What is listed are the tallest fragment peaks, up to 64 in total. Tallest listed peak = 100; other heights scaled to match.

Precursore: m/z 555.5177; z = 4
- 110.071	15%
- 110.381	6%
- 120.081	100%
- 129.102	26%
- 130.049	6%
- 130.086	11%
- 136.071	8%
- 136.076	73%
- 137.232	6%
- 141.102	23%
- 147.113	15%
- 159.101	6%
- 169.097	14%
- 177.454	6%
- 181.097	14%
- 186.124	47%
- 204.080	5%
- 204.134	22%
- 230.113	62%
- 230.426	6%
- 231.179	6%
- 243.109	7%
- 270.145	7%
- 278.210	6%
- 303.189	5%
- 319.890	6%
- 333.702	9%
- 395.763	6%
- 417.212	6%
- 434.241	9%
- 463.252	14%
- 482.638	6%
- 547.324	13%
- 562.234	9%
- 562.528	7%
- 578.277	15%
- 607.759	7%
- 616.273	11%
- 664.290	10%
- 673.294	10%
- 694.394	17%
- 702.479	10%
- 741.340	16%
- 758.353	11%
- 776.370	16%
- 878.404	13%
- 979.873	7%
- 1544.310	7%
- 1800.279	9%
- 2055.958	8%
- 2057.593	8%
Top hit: [+57.0215]-FTKIFYNQQNHYDGTTGK (70%)
Fragment annotation:
110.071	imm. H
120.081	imm. F
129.102	y1-H2O
130.086	y1-NH3
136.076	imm. Y
147.113	y1
186.124	y2-H2O
204.134	y2
243.109	int NQ
417.212	b3-NH3
434.241	b3
463.252	y5
547.324	b4
578.277	y6
616.273	y11-NH3²⁺
673.294	y12-NH3²⁺
694.394	b5
741.340	y7
878.404	y8

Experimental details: Digested with trypsin. Analysis was carried out on Q Exactive.